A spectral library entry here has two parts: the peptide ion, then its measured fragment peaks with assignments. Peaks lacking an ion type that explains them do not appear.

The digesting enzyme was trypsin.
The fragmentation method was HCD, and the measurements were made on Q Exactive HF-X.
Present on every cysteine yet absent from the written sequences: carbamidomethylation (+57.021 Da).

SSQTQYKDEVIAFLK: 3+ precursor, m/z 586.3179
101.073	787	imm Q
102.057	425	imm E
120.083	888	imm F
129.104	999	y1-H2O
130.088	339	y1-NH3
136.078	187	imm Y
147.079	836	a2
147.115	769	y1
157.063	145	b2-H2O
175.074	575	b2
260.200	506	y2
332.204	155	int IAF
407.272	408	y3
478.308	625	y4
531.824	154	y9²⁺
591.396	681	y5
613.351	211	y10²⁺
668.382	143	y11-H2O²⁺
668.875	293	y11-NH3²⁺
677.386	138	y11²⁺
690.463	264	y6
727.909	723	y12²⁺
782.934	278	y13-H2O²⁺
783.429	665	y13-NH3²⁺
791.938	232	y13²⁺
835.456	200	y14²⁺
934.536	386	y8
1062.647	185	y9
1067.483	121	b9
1225.708	152	y10
ID confidence: 99%

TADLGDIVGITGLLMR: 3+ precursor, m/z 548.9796
145.100	298	a2
173.094	215	b2
175.121	167	y1
187.148	71	int IT-CO
201.127	85	int DL-CO
215.142	122	int IT
229.122	76	int DL
272.163	106	int GIT
288.123	281	b3
306.164	184	y2
401.172	156	int DLGD
419.249	320	y3
532.335	213	y4
555.245	149	b6-H2O
573.258	268	b6
589.359	825	y5
668.327	104	b7-H2O
686.343	228	b7
690.406	999	y6
803.486	186	y7
860.512	777	y8
ID confidence: 99%

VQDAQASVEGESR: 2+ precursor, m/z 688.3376
101.073	269	imm Q
102.057	67	imm E
175.121	368	y1
211.111	265	b2-NH3
228.137	553	b2
262.155	168	y2
315.135	116	int QDA
326.139	100	b3-NH3
343.167	500	b3
397.182	91	b4-NH3
414.205	178	b4
448.225	221	y4
577.260	186	y5
629.794	179	y12-H2O²⁺
676.337	228	y6
763.366	566	y7
834.407	779	y8
962.477	478	y9
1033.510	343	y10
1148.529	999	y11
ID confidence: 99%

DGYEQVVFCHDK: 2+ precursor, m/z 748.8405
101.073	56	imm Q
102.057	29	imm E
110.073	61	imm H
120.083	28	imm F
129.105	64	y1-H2O
130.088	48	y1-NH3
136.078	999	imm Y
147.115	106	y1
193.100	28	int GY-CO
221.095	33	int GY
240.102	60	int EQ-H2O
253.098	45	int HD
258.112	90	int EQ
262.143	86	y2
265.123	39	int YE-CO
293.117	87	int YE
308.129	47	a3
318.114	42	b3-H2O
336.123	266	b3
350.138	33	int GYE
399.205	163	y3
403.190	100	y6²⁺
421.180	36	int YEQ
437.176	39	a4
447.159	45	b4-H2O
465.169	149	b4
507.754	30	y8-H2O²⁺
508.249	55	y8-NH3²⁺
559.237	200	y4
572.277	64	y9-H2O²⁺
581.277	63	y9²⁺
593.228	137	b5
664.305	31	a6
691.329	35	y11²⁺
692.300	117	b6
706.307	461	y5
791.365	31	b7
805.377	503	y6
904.446	326	y7
1014.503	32	y8-H2O
1015.482	155	y8-NH3
1032.507	173	y8
1143.544	52	y9-H2O
1161.555	163	y9
ID confidence: 99%